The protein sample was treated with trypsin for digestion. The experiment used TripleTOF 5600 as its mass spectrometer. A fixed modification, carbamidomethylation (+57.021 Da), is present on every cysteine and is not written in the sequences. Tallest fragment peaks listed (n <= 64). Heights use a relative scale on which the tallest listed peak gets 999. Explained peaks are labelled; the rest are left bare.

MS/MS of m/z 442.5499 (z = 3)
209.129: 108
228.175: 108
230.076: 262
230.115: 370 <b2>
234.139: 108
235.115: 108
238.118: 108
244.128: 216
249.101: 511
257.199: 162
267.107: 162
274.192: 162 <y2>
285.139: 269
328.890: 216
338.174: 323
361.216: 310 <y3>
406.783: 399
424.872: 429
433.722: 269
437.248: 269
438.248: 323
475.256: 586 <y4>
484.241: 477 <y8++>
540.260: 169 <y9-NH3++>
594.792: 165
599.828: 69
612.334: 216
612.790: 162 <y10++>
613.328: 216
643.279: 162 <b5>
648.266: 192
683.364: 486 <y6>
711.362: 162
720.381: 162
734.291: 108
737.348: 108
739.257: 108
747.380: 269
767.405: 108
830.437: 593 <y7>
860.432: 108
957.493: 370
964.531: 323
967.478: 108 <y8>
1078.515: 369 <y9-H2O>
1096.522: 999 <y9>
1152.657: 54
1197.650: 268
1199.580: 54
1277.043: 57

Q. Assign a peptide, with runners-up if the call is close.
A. TQEHFAHNSVR
Match probability: 0.99

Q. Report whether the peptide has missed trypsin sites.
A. No, none.

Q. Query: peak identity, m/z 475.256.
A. The peak at m/z 475.256 is assigned to y4, which represents the last 4 residues (NSVR), charge 1+.